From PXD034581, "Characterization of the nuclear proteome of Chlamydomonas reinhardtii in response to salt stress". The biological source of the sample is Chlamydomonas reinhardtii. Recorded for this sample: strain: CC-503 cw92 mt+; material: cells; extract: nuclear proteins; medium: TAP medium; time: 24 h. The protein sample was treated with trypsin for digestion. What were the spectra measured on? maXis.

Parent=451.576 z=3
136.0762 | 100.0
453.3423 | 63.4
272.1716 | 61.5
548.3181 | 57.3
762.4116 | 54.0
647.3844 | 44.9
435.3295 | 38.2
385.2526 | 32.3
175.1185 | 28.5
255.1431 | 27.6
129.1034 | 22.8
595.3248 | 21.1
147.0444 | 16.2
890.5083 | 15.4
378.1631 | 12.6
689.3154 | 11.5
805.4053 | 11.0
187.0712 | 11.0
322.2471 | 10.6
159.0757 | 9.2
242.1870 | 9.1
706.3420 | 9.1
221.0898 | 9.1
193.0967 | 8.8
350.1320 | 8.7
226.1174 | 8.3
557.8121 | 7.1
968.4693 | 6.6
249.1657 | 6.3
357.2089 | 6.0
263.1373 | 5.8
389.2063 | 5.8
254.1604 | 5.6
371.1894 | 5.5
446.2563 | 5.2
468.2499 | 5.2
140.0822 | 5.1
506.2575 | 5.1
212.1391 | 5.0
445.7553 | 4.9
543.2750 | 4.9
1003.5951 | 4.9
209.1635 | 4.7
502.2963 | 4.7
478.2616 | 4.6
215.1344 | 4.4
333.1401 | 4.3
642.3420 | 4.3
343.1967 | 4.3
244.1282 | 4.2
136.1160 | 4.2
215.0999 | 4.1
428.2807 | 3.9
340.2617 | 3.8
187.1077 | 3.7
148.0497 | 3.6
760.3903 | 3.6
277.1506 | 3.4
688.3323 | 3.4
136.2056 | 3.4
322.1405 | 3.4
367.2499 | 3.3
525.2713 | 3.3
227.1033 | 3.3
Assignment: YGELKDVYIPR
How sure: high
Modifications: none; Chemical formula: C63H97N15O18; Calculated mass: 1351.7136 Da; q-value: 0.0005; Source protein: Uncharacterized protein (CHLRE_13g586916v5, A8HUN2); Protein positions: 74-84; Organism: Chlamydomonas reinhardtii; Neutral mass: 1351.706 Da; Order not shown by the fragments: none
Ions assigned: 136.0762 Imm-Y | 159.0757 int. GE-CO | 175.1185 y1 | 187.0712 int. GE | 187.1077 int. DV-CO | 193.0967 a2 | 215.0999 int. DV | 221.0898 b2 | 242.1870 int. LK | 244.1282 int. KD | 254.1604 y2-H2O | 255.1431 y2-NH3 | 263.1373 int. VY | 272.1716 y2 | 322.1405 a3 | 343.1967 int. KDV | 350.1320 b3 | 357.2089 int. LKD | 378.1631 int. DVY | 385.2526 y3 | 445.7553 y7++ | 446.2563 y7++ iso1 | 502.2963 y8++ | 506.2575 int. KDVY | 548.3181 y4 | 557.8121 y9-H2O++ | 595.3248 y10++ | 647.3844 y5 | 688.3323 b6-H2O | 689.3154 b6-NH3 | 706.3420 b6 | 762.4116 y6 | 805.4053 b7 | 890.5083 y7 | 968.4693 b8 | 1003.5951 y8